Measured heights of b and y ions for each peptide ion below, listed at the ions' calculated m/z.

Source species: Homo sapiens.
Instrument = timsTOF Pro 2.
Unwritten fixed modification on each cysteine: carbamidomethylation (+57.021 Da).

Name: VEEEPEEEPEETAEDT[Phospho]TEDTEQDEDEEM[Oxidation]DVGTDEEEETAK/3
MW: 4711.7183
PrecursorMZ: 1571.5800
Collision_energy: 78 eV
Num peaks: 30
218.150 73 y2
229.118 57 b2
319.198 28 y3
358.161 45 b3
448.240 38 y4
487.203 76 b4
577.283 47 y5
584.256 64 b5
706.325 45 y6
713.299 60 b6
835.368 23 y7
842.341 53 b7
950.395 42 y8
971.384 100 b8
1068.437 26 b9
1197.479 14 b10
1207.532 45 y11
1322.559 23 y12
1326.522 33 b11
1427.570 15 b12
1486.032 28 y25 2+
1498.607 24 b13
1543.545 61 y26 2+
1608.067 24 y27 2+
1627.649 44 b14
1643.585 32 y28 2+
1694.109 21 y29 2+
1742.676 19 b15
1871.678 28 y32 2+
1923.690 6 b16

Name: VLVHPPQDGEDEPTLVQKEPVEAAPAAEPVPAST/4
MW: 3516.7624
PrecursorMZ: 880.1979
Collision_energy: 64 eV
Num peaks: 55
207.098 21 y2
213.160 22 b2
225.147 11 b4 2+
278.135 8 y3
312.228 12 b3
375.187 100 y4
443.743 15 b8 2+
449.287 44 b4
472.253 30 b9 2+
474.256 15 y5
546.340 39 b5
571.309 33 y6
594.288 34 b11 2+
643.393 5 b6
658.810 18 b12 2+
700.351 21 y7
707.336 16 b13 2+
757.860 18 b14 2+
771.388 16 y8
771.451 13 b7
814.402 37 b15 2+
842.425 9 y9
863.936 7 b16 2+
886.478 37 b8
927.965 13 b17 2+
939.478 33 y10
943.500 11 b9
992.013 17 b18 2+
1010.515 7 y11
1056.534 52 b19 2+
1072.542 3 b10
1081.552 16 y12
1105.060 10 b20 2+
1154.595 24 b21 2+
1187.569 17 b11
1219.116 18 b22 2+
1223.621 10 y24 2+
1254.635 14 b23 2+
1290.153 24 b24 2+
1309.663 9 y14
1316.612 43 b12
1316.653 5 y26 2+
1374.167 15 y27 2+
1374.198 14 b26 2+
1409.717 12 b27 2+
1413.664 10 b13
1474.238 21 b28 2+
1514.712 3 b14
1535.759 8 y16
1572.298 17 b30 2+
1627.796 10 b15
1699.859 3 b33 2+
1726.865 15 b16
1791.912 7 y18
1854.923 17 b17

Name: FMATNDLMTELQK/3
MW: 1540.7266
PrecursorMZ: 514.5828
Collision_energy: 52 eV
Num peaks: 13
259.153 24 y4 2+
275.171 34 y2
279.116 24 b2
350.153 34 b3
388.255 50 y3
451.201 21 b4
517.298 26 y4
546.274 32 y9 2+
618.346 100 y5
632.316 17 y11 2+
680.271 40 b6
749.386 23 y6
862.470 9 y7

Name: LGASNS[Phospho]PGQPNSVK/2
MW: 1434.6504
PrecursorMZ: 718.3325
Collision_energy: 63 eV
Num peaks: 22
171.113 25 b2
242.150 14 b3
246.181 12 y2
329.182 13 b4
333.213 20 y3
443.225 26 b5
447.256 24 y4
544.309 71 y5
610.223 17 b6
672.367 9 y6
707.276 3 b7
729.389 27 y7
764.297 13 b8
826.442 100 y8
892.356 14 b9
993.440 12 y9
1103.452 14 b11
1107.483 10 y10
1190.484 16 b12
1194.515 14 y11
1265.552 11 y12
1322.574 5 y13